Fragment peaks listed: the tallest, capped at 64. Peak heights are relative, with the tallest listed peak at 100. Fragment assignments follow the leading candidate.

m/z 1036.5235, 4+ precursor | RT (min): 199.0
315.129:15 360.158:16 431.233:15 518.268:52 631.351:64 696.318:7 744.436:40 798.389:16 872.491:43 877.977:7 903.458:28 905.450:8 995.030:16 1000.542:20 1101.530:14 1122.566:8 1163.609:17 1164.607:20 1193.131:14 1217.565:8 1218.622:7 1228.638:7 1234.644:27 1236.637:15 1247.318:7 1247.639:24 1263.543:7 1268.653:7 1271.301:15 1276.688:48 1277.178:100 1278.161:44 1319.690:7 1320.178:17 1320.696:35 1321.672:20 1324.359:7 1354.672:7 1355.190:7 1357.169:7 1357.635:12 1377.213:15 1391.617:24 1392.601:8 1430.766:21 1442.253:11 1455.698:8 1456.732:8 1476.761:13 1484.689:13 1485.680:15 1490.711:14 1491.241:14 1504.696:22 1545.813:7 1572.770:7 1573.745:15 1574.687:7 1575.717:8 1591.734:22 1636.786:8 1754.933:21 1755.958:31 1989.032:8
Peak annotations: 315.129 -> b4-H2O+; 431.233 -> y3+; 518.268 -> y4+; 631.351 -> y5+; 696.318 -> b16++; 744.436 -> y6+; 872.491 -> y7+; 877.977 -> y15++; 995.030 -> y17++; 1000.542 -> y8+; 1163.609 -> y9+; 1164.607 -> y9+ iso1; 1234.644 -> y10+; 1247.318 -> y35+++; 1263.543 -> b14+; 1276.688 -> y22++; 1277.178 -> y22++ iso1; 1320.178 -> y23++; 1357.169 -> b28++; 1391.617 -> b16+; 1430.766 -> y12+; 1490.711 -> b31++; 1504.696 -> b17+; 1573.745 -> b18-H2O+; 1591.734 -> b18+; 1754.933 -> y15+; 1989.032 -> y17+
Hits:
- SSSAASGSYGHLSAGALSPAFTFPHPINPVAYQQILSQQR (prob. 0.90)
PTMs: none | Share of listed intensity explained: 58% | Protein match: Zinc finger protein GLI2 (GLI2, P10070) | Measured neutral mass: 4142.065 Da | Order not shown by the fragments: S1-A5, S6-A14, G15-A16, P19-F23, P24-H25, P26-N28, P29-V30, Q38-R40

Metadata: The specimen is from Homo sapiens. Experimental condition: strain: LoVo. The protease used was trypsin. For these spectra the fragmentation method was HCD.